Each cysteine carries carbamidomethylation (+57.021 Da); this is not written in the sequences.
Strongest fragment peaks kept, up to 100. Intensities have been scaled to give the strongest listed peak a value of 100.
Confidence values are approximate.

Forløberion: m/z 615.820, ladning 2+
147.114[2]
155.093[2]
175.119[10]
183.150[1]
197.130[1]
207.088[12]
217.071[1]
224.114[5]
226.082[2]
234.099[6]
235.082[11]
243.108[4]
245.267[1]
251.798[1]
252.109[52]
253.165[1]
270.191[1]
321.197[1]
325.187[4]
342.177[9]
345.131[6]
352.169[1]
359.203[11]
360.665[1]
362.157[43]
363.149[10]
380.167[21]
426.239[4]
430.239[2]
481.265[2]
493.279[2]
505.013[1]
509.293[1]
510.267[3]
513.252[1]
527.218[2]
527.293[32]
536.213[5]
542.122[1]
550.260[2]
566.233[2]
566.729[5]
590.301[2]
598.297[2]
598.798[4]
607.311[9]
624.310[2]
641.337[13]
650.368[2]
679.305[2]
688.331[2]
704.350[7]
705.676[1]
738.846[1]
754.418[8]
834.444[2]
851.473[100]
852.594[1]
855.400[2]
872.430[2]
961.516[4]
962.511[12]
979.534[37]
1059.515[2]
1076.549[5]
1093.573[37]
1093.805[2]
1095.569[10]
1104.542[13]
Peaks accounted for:
175.119 → y1 +R
359.203 → y3 +PS
430.239 → y4 +A
527.293 → y5 +P
641.337 → y6 +N
754.418 → y7 +L
851.473 → y8 +P
426.239 → y8++
979.534 → y9 +Q
1093.573 → y10 +N
252.109 → b2 +HN
380.167 → b3 +Q
590.301 → b5 +PL
704.350 → b6 +N
872.430 → b8 +PA
342.177 → y3-NH3
510.267 → y5-NH3
624.310 → y6-NH3
834.444 → y8-NH3
961.516 → y9-H2O
962.511 → y9-NH3
481.265 → y9-H2O++
1076.549 → y10-NH3
234.099 → b2-H2O
235.082 → b2-NH3
362.157 → b3-H2O
855.400 → b8-NH3
224.114 → a2
352.169 → a3
607.311 → precursor-NH3++
243.108 → int(NQ)
325.187 → int(PLN)
493.279 → int(PLNPA)
Suggested sequence: HNQPLNPAPSR (very strong)
PTMs: none
Chemical formula: C52H83N19O16
Explained intensity: 81%
Bond coverage: 9 of 10
Species: Homo sapiens
Measured neutral mass: 1229.625 Da

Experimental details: Sample species: Homo sapiens. Sample conditions: material: cells; genotype: wild type EGFR; extract: EGFR immunoprecipitate; method: AP-MS, Q Exactive. Fragmented by HCD.